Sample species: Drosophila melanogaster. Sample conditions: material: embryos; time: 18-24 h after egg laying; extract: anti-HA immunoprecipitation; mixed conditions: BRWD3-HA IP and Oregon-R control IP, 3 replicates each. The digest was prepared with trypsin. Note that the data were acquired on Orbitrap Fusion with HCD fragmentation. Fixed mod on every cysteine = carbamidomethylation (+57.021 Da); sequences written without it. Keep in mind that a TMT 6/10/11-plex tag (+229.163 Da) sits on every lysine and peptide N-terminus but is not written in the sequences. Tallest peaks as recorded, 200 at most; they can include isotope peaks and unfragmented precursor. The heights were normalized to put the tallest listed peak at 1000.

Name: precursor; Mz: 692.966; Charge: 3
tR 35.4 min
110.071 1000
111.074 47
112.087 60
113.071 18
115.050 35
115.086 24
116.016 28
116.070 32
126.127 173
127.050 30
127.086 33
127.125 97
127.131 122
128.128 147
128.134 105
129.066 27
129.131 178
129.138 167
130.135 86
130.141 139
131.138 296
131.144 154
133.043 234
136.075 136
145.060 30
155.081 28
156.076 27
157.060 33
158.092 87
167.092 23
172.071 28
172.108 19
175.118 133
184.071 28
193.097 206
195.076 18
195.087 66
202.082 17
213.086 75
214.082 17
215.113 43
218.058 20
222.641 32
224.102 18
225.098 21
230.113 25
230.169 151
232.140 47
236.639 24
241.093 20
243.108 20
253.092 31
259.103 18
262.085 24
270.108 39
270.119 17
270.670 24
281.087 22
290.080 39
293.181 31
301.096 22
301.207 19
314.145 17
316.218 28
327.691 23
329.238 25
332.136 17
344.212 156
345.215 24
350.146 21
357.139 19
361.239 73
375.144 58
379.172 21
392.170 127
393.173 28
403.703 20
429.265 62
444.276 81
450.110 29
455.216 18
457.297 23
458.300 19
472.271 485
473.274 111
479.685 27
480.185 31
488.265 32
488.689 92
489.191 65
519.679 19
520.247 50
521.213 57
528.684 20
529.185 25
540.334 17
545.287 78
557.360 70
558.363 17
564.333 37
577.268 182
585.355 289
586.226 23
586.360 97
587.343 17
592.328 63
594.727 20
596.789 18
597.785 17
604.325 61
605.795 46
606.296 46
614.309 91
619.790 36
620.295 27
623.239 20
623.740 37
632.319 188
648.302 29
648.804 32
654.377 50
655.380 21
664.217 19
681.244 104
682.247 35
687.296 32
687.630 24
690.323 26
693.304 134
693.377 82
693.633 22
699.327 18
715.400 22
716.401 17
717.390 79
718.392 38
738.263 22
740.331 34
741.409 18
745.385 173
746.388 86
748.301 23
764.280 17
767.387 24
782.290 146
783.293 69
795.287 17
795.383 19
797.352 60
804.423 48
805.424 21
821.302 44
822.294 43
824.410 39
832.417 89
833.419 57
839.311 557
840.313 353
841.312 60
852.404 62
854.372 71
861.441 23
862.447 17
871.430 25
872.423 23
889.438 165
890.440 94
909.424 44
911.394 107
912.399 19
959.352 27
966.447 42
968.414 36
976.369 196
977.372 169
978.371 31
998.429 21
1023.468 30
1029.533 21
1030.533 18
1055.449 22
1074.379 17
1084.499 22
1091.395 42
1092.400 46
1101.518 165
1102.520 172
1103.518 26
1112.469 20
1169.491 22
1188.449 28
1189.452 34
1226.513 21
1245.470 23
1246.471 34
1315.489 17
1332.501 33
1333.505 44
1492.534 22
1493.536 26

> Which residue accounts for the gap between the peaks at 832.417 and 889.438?
Measured gap 57.021 versus residue mass 57.021: a match to glycine (G).

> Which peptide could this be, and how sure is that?
1. NQLCSGPDHGTCECGR: near certain, 99%

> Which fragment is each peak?
110.071: imm(H), 111.074: imm(H) M+1, 112.087: imm(R-17), 126.127: reporter, 127.050: int. SG-18, 127.086: int. GP-28, 127.125: reporter, 127.131: reporter, 128.128: reporter, 128.134: reporter, 129.131: reporter, 129.138: reporter, 130.135: reporter, 130.141: reporter, 131.138: reporter, 131.144: reporter, 133.043: imm(C(cam)), 145.060: int. SG, 155.081: int. GP, 158.092: y(1)-17, 167.092: int. HG-28, 175.118: y(1), 195.087: int. HG, 213.086: int. PD, 215.113: y(2)-17, 218.058: int. CG, 225.098: int. DH-28, 230.169: intact tag, 232.140: y(2), 253.092: int. DH, 262.085: int. TC, 270.108: int. GPD, 290.080: int. CE, 316.218: a(1), 344.212: b(1), 345.215: b(1) M+1, 350.146: int. PDH, 357.139: int. SGPD, 375.144: y(3)-17, 392.170: y(3), 393.173: y(3) M+1, 444.276: a(2), 450.110: int. CEC, 472.271: b(2), 473.274: b(2) M+1, 479.685: y(8)-18(2+), 480.185: y(8)-18(2+) M+1, 488.689: y(8)(2+), 489.191: y(8)(2+) M+1, 521.213: y(4), 557.360: a(3), 558.363: a(3) M+1, 585.355: b(3), 586.360: b(3) M+1, 594.727: y(10)(2+), 619.790: b(9)(2+), 620.295: b(9)(2+) M+1, 623.239: y(11)(2+), 648.302: b(10)(2+), 648.804: b(10)(2+) M+1, 664.217: y(5)-17, 681.244: y(5), 682.247: y(5) M+1, 717.390: a(4), 718.392: a(4) M+1, 738.263: y(13)-17(2+), 745.385: b(4), 746.388: b(4) M+1, 764.280: y(6)-18, 782.290: y(6), 783.293: y(6) M+1, 804.423: a(5), 805.424: a(5) M+1, 821.302: y(7)-18, 832.417: b(5), 833.419: b(5) M+1, 839.311: y(7), 840.313: y(7) M+1, 841.312: y(7) M+2, 861.441: a(6), 862.447: a(6) M+1, 871.430: b(6)-18, 889.438: b(6), 890.440: b(6) M+1, 959.352: y(8)-17, 976.369: y(8), 977.372: y(8) M+1, 978.371: y(8) M+2, 1074.379: y(9)-17, 1084.499: b(8)-17, 1091.395: y(9), 1092.400: y(9) M+1, 1101.518: b(8), 1102.520: b(8) M+1, 1103.518: b(8) M+2, 1188.449: y(10), 1189.452: y(10) M+1, 1245.470: y(11), 1246.471: y(11) M+1, 1332.501: y(12), 1333.505: y(12) M+1, 1492.534: y(13), 1493.536: y(13) M+1